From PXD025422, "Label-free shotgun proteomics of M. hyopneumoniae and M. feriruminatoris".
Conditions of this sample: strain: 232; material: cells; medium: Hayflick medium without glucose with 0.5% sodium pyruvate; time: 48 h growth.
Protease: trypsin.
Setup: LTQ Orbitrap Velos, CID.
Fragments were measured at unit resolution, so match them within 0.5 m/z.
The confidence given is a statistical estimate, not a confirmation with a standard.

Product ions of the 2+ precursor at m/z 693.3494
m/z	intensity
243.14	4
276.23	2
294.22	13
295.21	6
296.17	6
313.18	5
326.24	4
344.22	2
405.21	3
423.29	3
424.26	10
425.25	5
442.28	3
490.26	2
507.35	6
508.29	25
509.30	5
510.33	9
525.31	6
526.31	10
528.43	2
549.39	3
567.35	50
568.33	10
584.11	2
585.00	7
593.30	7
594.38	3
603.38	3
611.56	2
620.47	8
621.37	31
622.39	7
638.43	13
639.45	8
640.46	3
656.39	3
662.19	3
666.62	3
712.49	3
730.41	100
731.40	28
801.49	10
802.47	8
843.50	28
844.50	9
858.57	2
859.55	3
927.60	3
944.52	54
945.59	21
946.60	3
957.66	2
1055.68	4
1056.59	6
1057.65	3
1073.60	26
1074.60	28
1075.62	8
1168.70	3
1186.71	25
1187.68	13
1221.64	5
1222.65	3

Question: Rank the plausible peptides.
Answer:
- QALETIYGSEFK, probability 99%

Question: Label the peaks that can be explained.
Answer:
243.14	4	unassigned
276.23	2	y2-H2O
294.22	13	y2
295.21	6	unassigned
296.17	6	b3-NH3
313.18	5	b3
326.24	4	unassigned
344.22	2	unassigned
405.21	3	y3-H2O
423.29	3	y3
424.26	10	b4-H2O
425.25	5	unassigned
442.28	3	b4
490.26	2	unassigned
507.35	6	unassigned
508.29	25	unassigned
509.30	5	unassigned
510.33	9	y4
525.31	6	b5-H2O
526.31	10	b5-NH3
528.43	2	unassigned
549.39	3	y5-H2O
567.35	50	y5
568.33	10	y5 13C
584.11	2	unassigned
585.00	7	unassigned
593.30	7	unassigned
594.38	3	unassigned
603.38	3	unassigned
611.56	2	unassigned
620.47	8	unassigned
621.37	31	unassigned
622.39	7	unassigned
638.43	13	b6-H2O
639.45	8	unassigned
640.46	3	unassigned
656.39	3	b6
662.19	3	unassigned
666.62	3	unassigned
712.49	3	y6-H2O
730.41	100	y6
731.40	28	y6 13C
801.49	10	b7-H2O
802.47	8	unassigned
843.50	28	y7
844.50	9	y7 13C
858.57	2	b8-H2O
859.55	3	b8-NH3
927.60	3	y8-NH3
944.52	54	y8
945.59	21	y8 13C
946.60	3	unassigned
957.66	2	unassigned
1055.68	4	unassigned
1056.59	6	y9-NH3
1057.65	3	y9-NH3 13C
1073.60	26	y9
1074.60	28	b10-H2O
1075.62	8	b10-H2O 13C
1168.70	3	y10-H2O
1186.71	25	y10
1187.68	13	y10 13C
1221.64	5	b11-H2O
1222.65	3	unassigned

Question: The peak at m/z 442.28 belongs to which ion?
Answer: You are looking at b4 at m/z 442.28, which corresponds to the first 4 residues (QALE), charge 1+.